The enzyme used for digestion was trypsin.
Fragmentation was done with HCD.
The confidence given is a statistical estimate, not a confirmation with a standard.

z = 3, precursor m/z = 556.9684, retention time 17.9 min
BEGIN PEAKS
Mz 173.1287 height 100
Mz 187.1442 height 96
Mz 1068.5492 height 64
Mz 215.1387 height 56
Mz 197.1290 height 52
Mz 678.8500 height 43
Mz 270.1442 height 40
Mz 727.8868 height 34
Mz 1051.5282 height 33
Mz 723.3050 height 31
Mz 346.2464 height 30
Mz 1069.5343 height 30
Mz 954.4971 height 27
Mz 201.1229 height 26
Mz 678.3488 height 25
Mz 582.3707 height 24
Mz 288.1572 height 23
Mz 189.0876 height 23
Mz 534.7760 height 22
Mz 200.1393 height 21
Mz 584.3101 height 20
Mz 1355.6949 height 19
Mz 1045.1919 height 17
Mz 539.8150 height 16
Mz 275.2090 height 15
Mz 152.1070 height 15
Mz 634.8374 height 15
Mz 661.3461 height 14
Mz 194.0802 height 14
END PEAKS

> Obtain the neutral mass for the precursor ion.
1667.883 Da, from (m/z − 1.00728) × 3.

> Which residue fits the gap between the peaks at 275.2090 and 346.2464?
A residue mass of 71.0371, that of alanine (A), matches the observed gap of 71.0374.

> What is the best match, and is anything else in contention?
  ITVSTVNNEEHVAKK, almost certain

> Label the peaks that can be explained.
y2 +KK	275.2090
y3 +A	346.2464
y5 +HV	582.3707
y8 +NEE	954.4971
y9 +N	1068.5492
y9^2	534.7760
y10^2 +V	584.3101
y11^2 +T	634.8374
y12 +S	1355.6949
y12^2	678.3488
y13^2 +V	727.8868
b2 +IT	215.1387
y9-17	1051.5282
b2-18	197.1290
b10-18	1069.5343
a2	187.1442
int(TV-28)	173.1287
int(ST)	189.0876
int(AK)	200.1393
int(TV)	201.1229
int(TVS-18)	270.1442
int(TVS)	288.1572

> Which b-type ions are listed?
b2.